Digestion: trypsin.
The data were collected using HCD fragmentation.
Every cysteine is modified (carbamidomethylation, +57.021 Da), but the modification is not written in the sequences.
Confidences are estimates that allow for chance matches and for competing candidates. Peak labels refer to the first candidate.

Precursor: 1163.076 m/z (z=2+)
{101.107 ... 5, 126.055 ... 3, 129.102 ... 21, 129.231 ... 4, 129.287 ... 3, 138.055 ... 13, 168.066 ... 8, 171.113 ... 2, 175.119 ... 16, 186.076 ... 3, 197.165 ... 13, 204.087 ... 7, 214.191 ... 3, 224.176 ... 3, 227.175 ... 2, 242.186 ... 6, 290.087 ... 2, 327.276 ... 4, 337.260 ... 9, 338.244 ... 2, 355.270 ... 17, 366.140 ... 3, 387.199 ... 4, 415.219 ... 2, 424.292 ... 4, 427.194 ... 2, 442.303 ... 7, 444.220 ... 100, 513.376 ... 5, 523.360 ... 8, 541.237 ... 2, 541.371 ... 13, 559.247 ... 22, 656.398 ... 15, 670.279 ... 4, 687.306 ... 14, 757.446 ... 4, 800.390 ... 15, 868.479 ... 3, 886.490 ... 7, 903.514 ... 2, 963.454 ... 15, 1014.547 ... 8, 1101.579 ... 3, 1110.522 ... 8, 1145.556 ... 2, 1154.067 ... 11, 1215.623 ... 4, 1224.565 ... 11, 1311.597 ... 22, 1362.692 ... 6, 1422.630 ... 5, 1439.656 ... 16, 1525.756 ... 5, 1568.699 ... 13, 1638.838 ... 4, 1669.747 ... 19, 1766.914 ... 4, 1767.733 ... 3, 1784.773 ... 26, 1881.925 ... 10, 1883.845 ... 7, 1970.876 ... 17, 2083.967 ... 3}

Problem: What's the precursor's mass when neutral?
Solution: Taking the proton mass 1.00728 off the m/z and then multiplying by 2 gives 2324.137 Da.

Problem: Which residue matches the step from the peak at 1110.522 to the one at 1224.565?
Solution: Spacing 114.043 -> asparagine (N), residue mass 114.043.

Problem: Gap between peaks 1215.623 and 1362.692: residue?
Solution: Subtraction gives 147.069, which matches the residue mass of phenylalanine (F) (147.068).

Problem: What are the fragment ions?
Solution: 175.119 [y1+ +R] | 387.199 [y3+ +PD] | 444.220 [y4+ +G] | 559.247 [y5+ +N(+0.98)] | 687.306 [y6+ +Q] | 800.390 [y7+ +L] | 963.454 [y8+ +Y] | 1110.522 [y9+ +F] | 1224.565 [y10+ +N] | 1311.597 [y11+ +S] | 1439.656 [y12+ +Q] | 1568.699 [y13+ +E] | 1669.747 [y14+ +T] | 1784.773 [y15+ +D] | 1883.845 [y16+ +V] | 1970.876 [y17+ +S] | 2083.967 [y18+ +I] | 242.186 [b2+ +KL] | 355.270 [b3+ +I] | 442.303 [b4+ +S] | 541.371 [b5+ +V] | 656.398 [b6+ +D] | 757.446 [b7+ +T] | 886.490 [b8+ +E] | 1014.547 [b9+ +Q] | 1101.579 [b10+ +S] | 1215.623 [b11+ +N] | 1362.692 [b12+ +F] | 1525.756 [b13+ +Y] | 1638.838 [b14+ +L] | 1881.925 [b16+ +QN(+0.98)] | 427.194 [y4-NH3+] | 541.237 [y5-H2O+] | 670.279 [y6-NH3+] | 1422.630 [y12-NH3+] | 1767.733 [y15-NH3+] | 224.176 [b2-H2O+] | 337.260 [b3-H2O+] | 338.244 [b3-NH3+] | 424.292 [b4-H2O+] | 523.360 [b5-H2O+] | 868.479 [b8-H2O+] | 101.107 [a1+] | 214.191 [a2+] | 327.276 [a3+] | 513.376 [a5+] | 1154.067 [prec-H2O++] | 227.175 [LI internal] | 415.219 [ISVD internal]

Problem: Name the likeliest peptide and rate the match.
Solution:
- KLISVDTEQSNFYLQN(+0.98)GPDR: 0.99

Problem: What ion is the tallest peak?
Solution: The ion observed at m/z 444.220 is y4+. It represents the last 4 residues (GPDR), charge 1+.

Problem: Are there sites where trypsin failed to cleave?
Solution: The peptide has 1, after K1.

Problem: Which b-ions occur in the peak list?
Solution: b2, b3, b4, b5, b6, b7, b8, b9, b10, b11, b12, b13, b14 and b16.